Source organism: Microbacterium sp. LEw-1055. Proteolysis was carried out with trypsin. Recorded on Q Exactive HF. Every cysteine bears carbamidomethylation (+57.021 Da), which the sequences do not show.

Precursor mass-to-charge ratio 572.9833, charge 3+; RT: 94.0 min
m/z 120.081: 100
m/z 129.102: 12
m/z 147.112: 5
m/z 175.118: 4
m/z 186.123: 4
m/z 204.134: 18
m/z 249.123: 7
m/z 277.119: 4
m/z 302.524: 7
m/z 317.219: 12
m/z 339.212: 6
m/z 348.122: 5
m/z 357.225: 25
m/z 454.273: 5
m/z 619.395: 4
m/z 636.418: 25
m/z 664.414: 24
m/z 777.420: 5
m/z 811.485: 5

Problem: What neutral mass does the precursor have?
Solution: It comes to 1715.928 Da, via (m/z − 1.00728) × 3.

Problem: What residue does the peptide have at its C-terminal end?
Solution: Lysine, written K.

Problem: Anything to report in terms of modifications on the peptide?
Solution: None.

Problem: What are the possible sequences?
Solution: RISPPLFESMELLGK
ID confidence: secure, 99%

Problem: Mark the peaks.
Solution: 120.081 imm(F) | 129.102 y(1)-H2O | 147.112 y(1) | 186.123 y(2)-H2O | 204.134 y(2) | 249.123 int FE-CO | 277.119 int FE | 317.219 y(3) | 339.212 b(3)-H2O | 348.122 int ESM | 357.225 b(3) | 454.273 b(4) | 636.418 a(6) | 664.414 b(6) | 777.420 y(7) | 811.485 b(7)

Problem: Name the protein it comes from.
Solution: Glutamate--tRNA ligase (gltX, A0A4Y4B246, Microbacterium maritypicum), residues 471 to 485; it is shared, with other genes numbering 1.